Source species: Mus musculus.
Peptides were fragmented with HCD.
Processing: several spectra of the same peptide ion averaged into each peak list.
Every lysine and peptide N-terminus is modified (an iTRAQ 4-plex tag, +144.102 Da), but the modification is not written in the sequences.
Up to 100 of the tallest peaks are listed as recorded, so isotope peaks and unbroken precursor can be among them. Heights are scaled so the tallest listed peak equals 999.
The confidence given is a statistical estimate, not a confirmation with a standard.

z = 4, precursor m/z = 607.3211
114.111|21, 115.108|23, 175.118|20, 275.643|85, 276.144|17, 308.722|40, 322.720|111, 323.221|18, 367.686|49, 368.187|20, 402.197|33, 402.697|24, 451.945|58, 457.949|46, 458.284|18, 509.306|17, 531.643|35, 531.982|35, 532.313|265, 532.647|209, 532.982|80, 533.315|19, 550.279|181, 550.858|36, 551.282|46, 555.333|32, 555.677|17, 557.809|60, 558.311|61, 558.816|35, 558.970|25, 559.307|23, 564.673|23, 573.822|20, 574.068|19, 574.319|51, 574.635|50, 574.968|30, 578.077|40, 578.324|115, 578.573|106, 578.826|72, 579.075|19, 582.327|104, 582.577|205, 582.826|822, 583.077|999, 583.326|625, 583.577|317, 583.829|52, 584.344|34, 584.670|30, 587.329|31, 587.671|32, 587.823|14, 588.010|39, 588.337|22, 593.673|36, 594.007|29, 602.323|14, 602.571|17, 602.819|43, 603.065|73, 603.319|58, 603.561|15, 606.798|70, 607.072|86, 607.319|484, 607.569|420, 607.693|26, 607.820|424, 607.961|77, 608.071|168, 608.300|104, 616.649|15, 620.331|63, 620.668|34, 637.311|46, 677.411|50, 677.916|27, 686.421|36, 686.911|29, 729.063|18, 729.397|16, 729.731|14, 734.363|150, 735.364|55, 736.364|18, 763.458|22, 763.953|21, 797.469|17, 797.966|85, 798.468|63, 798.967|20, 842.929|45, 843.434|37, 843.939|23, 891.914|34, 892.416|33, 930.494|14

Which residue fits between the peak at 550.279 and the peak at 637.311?
For a gap of 87.032, the match is serine (S), with residue mass 87.032.

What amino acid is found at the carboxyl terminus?
R, that is, arginine.

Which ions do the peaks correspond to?
y1 +R at 175.118 | y4 +PMF at 550.279 | y4^2 at 275.643 | y5 +S at 637.311 | y6 +P at 734.363 | y6^2 at 367.686 | y15^2 at 891.914 | b3^2 +NKL at 322.720 | b6^2 +PSK at 550.858 | b9^2 +PSS at 686.421 | b9^3 at 457.949 | b11^2 +PG at 763.458 | b11^3 at 509.306 | y7-H3PO4^2 at 402.197 | y15-H3PO4^2 at 842.929 | b9-H2O^2 at 677.411 | b12-H3PO4^2 at 797.966 | p-H3PO4^4 at 582.826 | p-H2O^4 at 602.819 | p-NH3^4 at 603.065 | p^4 at 607.319 | tag reporter at 114.111 | tag reporter at 115.108 | y4^2 iso1 at 276.144 | b3^2 iso1 at 323.221 | y6^2 iso1 at 368.187 | y7-H3PO4^2 iso1 at 402.697 | b9^3 iso1 at 458.284 | y4 iso1 at 551.282 | p-H3PO4^4 iso1 at 583.077 | p-H3PO4^4 iso2 at 583.326 | p-H3PO4^4 iso3 at 583.577 | p-NH3^4 iso1 at 603.319 | p-NH3^4 iso2 at 603.561 | p^4 iso1 at 607.569 | p^4 iso2 at 607.820 | p^4 iso3 at 608.071 | b9-H2O^2 iso1 at 677.916 | b9^2 iso1 at 686.911 | y6 iso1 at 735.364 | y6 iso2 at 736.364 | b11^2 iso1 at 763.953 | b12-H3PO4^2 iso1 at 798.468 | b12-H3PO4^2 iso2 at 798.967 | y15-H3PO4^2 iso1 at 843.434 | y15-H3PO4^2 iso2 at 843.939 | y15^2 iso1 at 892.416

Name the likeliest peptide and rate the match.
NKLPSKPSSPGS(ph)PSPMFR
Match probability: 95%

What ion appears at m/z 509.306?
The signal at m/z 509.306 is annotated b11^3: the first 11 residues (NKLPSKPSSPG), charge 3+.

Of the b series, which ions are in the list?
b3, b6, b9 and b11.

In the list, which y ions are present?
y1, y4, y5, y6 and y15.